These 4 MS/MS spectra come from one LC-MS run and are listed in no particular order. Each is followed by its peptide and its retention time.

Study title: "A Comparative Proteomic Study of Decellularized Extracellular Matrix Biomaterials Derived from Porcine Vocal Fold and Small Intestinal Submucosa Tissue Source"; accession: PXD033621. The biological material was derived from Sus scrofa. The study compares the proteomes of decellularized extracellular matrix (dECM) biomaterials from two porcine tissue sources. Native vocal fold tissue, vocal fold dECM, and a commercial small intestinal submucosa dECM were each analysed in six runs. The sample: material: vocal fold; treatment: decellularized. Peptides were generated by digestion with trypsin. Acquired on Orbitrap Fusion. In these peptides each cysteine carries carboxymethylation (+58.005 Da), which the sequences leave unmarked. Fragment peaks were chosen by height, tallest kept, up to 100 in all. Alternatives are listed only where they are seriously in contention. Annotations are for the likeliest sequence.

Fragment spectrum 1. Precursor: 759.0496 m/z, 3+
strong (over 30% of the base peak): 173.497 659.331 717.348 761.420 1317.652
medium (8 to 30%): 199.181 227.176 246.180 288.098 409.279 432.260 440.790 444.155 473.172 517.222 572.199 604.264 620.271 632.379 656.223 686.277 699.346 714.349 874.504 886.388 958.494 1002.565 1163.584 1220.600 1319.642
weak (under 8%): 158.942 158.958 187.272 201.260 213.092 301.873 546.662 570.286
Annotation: y(2) +VK = 246.18 | y(3) +W = 432.26 | y(5) +SL = 632.38 | y(6) +E = 761.42 | y(7) +L = 874.50 | y(8) +Q = 1002.57 | y(9) +C = 1163.58 | y(10) +G = 1220.60 | y(11) +P = 1317.65 | y(11)++ = 659.33 | b(2) +LL = 227.18 | b(5) +CES = 604.26 | b(6) +L = 717.35 | b(8) +LQ = 958.49 | y(12)-H2O++ = 714.35 | b(6)-H2O = 699.35 | a(2) = 199.18 | QPGC internal = 444.16 | PGCQLE internal = 686.28
Possible identities:
1. LLCESLLQPGCQLESLWVK - very high
Eluted at 138.6 min

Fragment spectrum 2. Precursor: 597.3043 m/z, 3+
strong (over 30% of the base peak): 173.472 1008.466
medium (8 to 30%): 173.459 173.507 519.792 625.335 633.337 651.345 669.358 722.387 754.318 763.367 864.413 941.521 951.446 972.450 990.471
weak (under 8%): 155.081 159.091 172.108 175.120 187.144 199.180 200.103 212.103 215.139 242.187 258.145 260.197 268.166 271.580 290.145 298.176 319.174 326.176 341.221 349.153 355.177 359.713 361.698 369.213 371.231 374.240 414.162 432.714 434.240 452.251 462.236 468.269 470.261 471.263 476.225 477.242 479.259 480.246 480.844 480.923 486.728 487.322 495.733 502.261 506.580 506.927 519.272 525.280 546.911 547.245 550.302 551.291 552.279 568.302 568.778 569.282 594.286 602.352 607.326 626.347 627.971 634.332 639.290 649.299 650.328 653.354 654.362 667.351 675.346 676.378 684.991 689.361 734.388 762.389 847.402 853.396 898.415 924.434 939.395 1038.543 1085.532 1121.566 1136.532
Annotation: y(2) +LK = 260.20 | y(3) +N = 374.24 | y(4) +L = 487.32 | y(5) +D = 602.35 | y(6) +C = 763.37 | y(7) +T = 864.41 | y(7)++ = 432.71 | y(8) +S = 951.45 | y(8)++ = 476.23 | y(9) +G = 1008.47 | b(2) +QA = 200.10 | b(7) = 669.36 | y(2)-H2O = 242.19 | y(9)-H2O++ = 495.73 | y(10)-H2O++ = 552.28 | b(5)-H2O = 479.26 | b(5)-NH3 = 480.25 | b(6)-H2O = 550.30 | b(7)-H2O = 651.35 | a(2) = 172.11 | IGS internal = 258.15 | PSI internal = 298.18 | LNL internal = 341.22 | APSI internal = 369.21 | PSIAT internal = 470.26
Possible identities:
1. QAPSIATIGSTCDLNLK - very high
Eluted at 80.2 min

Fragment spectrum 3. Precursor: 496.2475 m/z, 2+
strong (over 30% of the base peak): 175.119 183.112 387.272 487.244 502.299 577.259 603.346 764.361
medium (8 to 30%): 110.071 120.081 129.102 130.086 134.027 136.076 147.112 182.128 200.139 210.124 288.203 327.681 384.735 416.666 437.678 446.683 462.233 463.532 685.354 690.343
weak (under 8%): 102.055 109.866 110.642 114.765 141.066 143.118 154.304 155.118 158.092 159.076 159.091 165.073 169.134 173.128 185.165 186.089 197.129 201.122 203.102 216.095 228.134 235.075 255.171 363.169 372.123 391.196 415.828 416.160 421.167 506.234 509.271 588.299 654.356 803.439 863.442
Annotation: y(1) +R = 175.12 | y(2) +L = 288.20 | y(3) +V = 387.27 | y(4) +D = 502.30 | y(5) +T = 603.35 | y(6) +C = 764.36 | b(2) +QV = 228.13 | y(1)-NH3 = 158.09 | b(2)-H2O = 210.12 | b(3)-NH3 = 372.12 | a(2) = 200.14 | precursor-H2O++ = 487.24
Possible identities:
1. QVCTDVLR - very high
Eluted at 38.7 min

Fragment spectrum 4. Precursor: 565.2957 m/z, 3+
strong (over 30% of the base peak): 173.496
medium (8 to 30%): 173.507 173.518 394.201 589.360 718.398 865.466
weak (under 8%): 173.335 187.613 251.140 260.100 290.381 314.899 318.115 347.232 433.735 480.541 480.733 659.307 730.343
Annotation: y(3) +SLK = 347.23 | y(5) +EL = 589.36 | y(6) +E = 718.40 | y(7) +F = 865.47 | b(3) +ADM = 318.12 | b(6) +VIE = 659.31 | b(7) +A = 730.34
Possible identities:
1. ADMVIEAVFEELSLK - very high
Eluted at 147.5 min